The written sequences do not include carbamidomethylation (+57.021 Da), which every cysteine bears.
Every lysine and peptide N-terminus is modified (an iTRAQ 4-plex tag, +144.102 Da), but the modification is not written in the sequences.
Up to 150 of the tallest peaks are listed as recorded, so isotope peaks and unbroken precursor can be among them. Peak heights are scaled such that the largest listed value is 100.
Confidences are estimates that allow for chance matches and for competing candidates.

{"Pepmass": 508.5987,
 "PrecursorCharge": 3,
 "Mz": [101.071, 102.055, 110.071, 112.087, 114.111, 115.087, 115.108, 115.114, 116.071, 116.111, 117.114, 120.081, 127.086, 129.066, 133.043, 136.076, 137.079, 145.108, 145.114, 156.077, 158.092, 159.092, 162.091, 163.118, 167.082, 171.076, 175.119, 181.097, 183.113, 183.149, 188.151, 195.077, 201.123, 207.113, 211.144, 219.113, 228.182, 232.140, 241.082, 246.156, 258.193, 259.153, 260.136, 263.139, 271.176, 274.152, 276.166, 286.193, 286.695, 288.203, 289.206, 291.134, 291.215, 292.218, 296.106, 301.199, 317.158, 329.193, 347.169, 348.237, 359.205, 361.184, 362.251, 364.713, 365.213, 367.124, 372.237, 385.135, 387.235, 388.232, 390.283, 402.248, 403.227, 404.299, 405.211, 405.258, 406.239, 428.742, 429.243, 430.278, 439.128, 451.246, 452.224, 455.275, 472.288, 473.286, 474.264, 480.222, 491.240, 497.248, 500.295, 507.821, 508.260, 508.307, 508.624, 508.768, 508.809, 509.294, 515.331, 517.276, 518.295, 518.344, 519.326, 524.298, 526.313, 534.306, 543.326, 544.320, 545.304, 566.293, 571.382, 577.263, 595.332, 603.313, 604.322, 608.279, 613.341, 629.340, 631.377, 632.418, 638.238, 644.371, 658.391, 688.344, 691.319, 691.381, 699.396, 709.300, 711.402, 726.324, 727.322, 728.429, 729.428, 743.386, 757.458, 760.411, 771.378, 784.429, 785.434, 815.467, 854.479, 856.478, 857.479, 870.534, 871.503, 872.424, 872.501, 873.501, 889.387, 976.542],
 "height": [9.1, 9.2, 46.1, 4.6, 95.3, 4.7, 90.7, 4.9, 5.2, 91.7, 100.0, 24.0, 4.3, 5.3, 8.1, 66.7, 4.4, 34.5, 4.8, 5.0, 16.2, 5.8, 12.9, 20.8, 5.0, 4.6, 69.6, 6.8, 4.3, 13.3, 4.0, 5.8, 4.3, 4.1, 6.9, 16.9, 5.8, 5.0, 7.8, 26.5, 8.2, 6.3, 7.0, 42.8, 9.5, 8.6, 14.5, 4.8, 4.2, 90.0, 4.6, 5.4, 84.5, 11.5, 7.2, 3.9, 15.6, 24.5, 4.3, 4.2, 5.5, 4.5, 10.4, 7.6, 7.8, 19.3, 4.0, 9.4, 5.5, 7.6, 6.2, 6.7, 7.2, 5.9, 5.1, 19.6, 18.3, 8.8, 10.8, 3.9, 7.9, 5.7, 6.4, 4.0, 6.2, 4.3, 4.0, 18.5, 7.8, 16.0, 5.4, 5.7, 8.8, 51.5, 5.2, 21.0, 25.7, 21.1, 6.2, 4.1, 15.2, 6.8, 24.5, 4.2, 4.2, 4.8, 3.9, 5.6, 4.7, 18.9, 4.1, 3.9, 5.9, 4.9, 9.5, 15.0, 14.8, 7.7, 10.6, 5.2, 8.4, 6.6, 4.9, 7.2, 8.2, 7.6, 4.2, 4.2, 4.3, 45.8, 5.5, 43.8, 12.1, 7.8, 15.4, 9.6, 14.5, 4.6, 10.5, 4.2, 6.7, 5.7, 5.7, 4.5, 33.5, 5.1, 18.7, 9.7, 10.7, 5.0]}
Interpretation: GDYQTSPLLETR, 0.99
Modified residues: only the fixed ones
Calculated mass: 1522.7749 Da
Cleavages seen: 10 of 11
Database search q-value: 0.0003
From protein: Scinderin (Scin, Q60604)
Precursor neutral mass: 1522.774 Da
Stretches of unproven order: G1-D2
Labelled peaks: 101.071 Imm-Q, 102.055 Imm-E, 112.087 Imm-R-NH3, 114.111 reporter ion, 115.108 reporter ion, 115.114 reporter ion, 116.111 reporter ion, 117.114 reporter ion, 136.076 Imm-Y, 137.079 Imm-Y isotope, 145.108 cleaved tag, 158.092 y1-NH3, 175.119 y1, 276.166 y2, 317.158 b2, 405.211 y3, 452.224 a3, 480.222 b3, 518.295 y4, 604.322 y10++, 608.279 b4, 631.377 y5, 691.319 b5-H2O, 711.402 y6-NH3, 728.429 y6, 729.428 y6 isotope, 815.467 y7

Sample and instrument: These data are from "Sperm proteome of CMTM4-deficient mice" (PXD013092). The material is from Mus musculus. The sample: material: sperm; itraq mix: Cmtm4 knockout and wild type. enzyme=trypsin. Analysis was carried out on Q Exactive.